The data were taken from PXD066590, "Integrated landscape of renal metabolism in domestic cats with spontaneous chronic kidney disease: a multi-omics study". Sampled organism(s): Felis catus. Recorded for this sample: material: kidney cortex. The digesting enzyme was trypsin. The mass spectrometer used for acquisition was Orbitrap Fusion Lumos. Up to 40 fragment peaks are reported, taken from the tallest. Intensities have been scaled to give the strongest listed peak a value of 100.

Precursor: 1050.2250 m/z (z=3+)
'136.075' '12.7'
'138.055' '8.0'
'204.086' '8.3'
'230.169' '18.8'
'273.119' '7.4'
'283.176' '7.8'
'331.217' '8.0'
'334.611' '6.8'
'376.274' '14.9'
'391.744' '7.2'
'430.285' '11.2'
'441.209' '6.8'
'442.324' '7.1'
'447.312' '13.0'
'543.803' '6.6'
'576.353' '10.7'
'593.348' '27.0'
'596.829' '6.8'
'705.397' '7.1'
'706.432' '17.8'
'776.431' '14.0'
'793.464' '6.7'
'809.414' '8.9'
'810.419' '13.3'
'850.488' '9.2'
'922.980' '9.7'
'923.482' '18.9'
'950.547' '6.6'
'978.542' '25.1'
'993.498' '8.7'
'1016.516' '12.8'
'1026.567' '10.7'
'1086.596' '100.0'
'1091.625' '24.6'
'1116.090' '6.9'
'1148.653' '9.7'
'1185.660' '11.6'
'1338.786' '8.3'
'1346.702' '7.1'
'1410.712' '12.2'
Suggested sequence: [TMT6plex]-TVYISGQIGM[Oxidation]DPASGQLVPGGVAEEAK[TMT6plex], 0.99
Modifications: a TMT 6/10/11-plex tag on the N-terminus, oxidation on M10 and a TMT 6/10/11-plex tag on K27 | Intensity explained: 71% | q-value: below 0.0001 | Taxon: Felis catus | Observed mass: 3147.653 Da
Assignments: 136.075: immonium Y; 230.169: tag ion; 273.119: SGQ internal; 331.217: b1+; 376.274: y1+; 430.285: b2+; 441.209: PASGQ internal; 447.312: y2+; 543.803: y9++; 576.353: y3+; 593.348: b3+; 705.397: y4+; 706.432: b4+; 776.431: y5+; 793.464: b5+; 850.488: b6+; 950.547: a7+; 978.542: b7+; 1086.596: y9+; 1091.625: b8+; 1148.653: b9+; 1185.660: y10+; 1410.712: b11+